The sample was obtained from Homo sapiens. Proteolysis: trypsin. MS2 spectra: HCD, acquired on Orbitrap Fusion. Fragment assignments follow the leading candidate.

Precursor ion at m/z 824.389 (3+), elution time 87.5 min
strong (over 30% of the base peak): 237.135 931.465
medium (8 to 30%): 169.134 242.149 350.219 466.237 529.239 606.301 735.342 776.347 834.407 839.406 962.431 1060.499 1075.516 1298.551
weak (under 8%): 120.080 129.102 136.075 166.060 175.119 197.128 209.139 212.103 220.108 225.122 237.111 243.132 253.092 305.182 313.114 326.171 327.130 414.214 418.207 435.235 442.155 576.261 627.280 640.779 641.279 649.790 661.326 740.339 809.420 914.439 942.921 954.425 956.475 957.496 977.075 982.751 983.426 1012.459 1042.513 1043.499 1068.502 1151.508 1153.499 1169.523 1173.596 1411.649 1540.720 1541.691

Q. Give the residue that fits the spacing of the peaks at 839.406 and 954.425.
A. The separation is 115.019, consistent with asparagine (N) with deamidation at residue mass 115.027.

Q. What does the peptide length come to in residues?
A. 22 residues.

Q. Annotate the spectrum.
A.
y1: 175.119
y3: 435.235
y5: 606.301
y6: 735.342
y7: 834.407
y8: 931.465
y8(2+): 466.237
y9: 1060.499
y10: 1173.596
b3: 414.214
b4: 529.239
b6: 740.339
b7: 839.406
b8: 954.425
b11: 1169.523
b12: 1298.551
b12(2+): 649.790
b13: 1411.649
y3-NH3: 418.207
y8-NH3: 914.439
b11-H2O: 1151.508
b11-H2O(2+): 576.261
b12-H2O(2+): 640.779
b12-NH3(2+): 641.279
internal PV-CO: 169.134
internal PV: 197.128
internal PN: 212.103
internal EL-H2O: 225.122
internal EL: 243.132
internal HD: 253.092
internal EPV: 326.171
internal DPN: 327.130
immonium Y: 136.075

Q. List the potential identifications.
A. LYHDPNVN[+0.9840]GGTELEPVEGNPYR
Estimated probability: 98%

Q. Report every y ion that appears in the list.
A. y1, y3, y5, y6, y7, y8, y9 and y10.

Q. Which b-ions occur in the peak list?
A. b3, b4, b6, b7, b8, b11, b12 and b13.

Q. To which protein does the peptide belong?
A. Nuclear pore complex protein Nup107 (NUP107, P57740), residues 383 to 404.